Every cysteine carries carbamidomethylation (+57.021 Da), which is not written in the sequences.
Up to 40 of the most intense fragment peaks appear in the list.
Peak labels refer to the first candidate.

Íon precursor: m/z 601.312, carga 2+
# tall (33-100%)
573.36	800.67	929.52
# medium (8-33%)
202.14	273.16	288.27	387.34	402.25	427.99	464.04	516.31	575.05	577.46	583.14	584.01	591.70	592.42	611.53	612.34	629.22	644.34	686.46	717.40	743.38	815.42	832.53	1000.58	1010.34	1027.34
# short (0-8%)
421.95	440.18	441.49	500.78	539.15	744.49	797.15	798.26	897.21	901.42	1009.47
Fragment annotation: y5 at 573.36, y8 at 929.52, y7 at 800.67, y9 at 1000.58, y6 at 686.46, b6 at 629.22, y3 at 387.34, b5 or y4 at 516.31, parent-H2O++ at 592.42, y2 at 288.27, b6-NH3 at 612.34, b2 at 202.14, b8 at 815.42, b4 at 402.25, b3 at 273.16, b8-NH3 at 798.26, b10-H2O at 1009.47, y9++ at 500.78
Proposed peptide: NSAENLGEVLR
Est. probability: 99%
Modified residues: none
Formula: C49H84N16O19
Theoretical neutral mass: 1200.6099 Da
Intensity explained: 63%
Order not fixed by the main ion series: N1-S2, G7-E8, L10-R11

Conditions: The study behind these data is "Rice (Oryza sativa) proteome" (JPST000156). Source species: Oryza sativa. Recorded for this sample: material: undifferentiated cultured cells; extract: tryptic digest. For digestion, trypsin was used. The instrument was LTQ Orbitrap. MS2 resolution: low (0.5 m/z tolerance).